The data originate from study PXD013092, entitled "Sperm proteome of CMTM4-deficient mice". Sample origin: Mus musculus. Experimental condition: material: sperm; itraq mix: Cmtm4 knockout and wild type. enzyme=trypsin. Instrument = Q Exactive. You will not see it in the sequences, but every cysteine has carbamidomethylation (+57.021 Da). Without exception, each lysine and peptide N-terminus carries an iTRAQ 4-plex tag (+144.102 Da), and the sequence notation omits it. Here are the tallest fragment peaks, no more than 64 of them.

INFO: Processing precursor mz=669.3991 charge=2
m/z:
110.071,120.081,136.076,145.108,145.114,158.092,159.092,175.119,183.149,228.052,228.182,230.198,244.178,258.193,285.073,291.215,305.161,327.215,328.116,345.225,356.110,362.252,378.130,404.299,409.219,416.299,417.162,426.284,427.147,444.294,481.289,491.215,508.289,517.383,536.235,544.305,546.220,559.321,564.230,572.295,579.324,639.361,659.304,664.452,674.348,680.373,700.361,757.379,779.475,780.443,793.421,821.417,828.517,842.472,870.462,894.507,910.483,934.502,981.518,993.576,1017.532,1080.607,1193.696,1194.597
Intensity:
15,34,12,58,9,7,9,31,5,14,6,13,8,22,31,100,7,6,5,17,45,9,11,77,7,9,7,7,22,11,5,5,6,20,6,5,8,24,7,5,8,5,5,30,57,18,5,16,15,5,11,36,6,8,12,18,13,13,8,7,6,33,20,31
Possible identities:
* ISVN[Deamidated]DFIIK (very high)
Modifications: deamidation on N4
Chemical formula: C57[13C]6H104N12[15N]2O17
Calculated mass: 1336.7846 Da
Backbone bonds with an ion: 8 of 8
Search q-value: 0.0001
From protein: Dihydrolipoyllysine-residue acetyltransferase component of pyruvate dehydrogenase complex, mitochondrial (Dlat, Q8BMF4)
Species: Mus musculus
Precursor neutral mass: 1336.784 Da
Order not fixed by the main ion series: none
Matched peaks: 291.215 y1, 404.299 y2, 517.383 y3, 664.452 y4, 779.475 y5, 894.507 y6, 993.576 y7, 1080.607 y8, 258.193 b1, 345.225 b2, 444.294 b3, 559.321 b4, 674.348 b5, 821.417 b6, 934.502 b7, 327.215 b2-H2O, 426.284 b3-H2O, 230.198 a1, 416.299 a3, 793.421 a6, 378.130 internal N[Deamidated]DF, 417.162 internal SVN[Deamidated]D, 491.215 internal N[Deamidated]DFI, 120.081 F immonium, 145.108 cleaved tag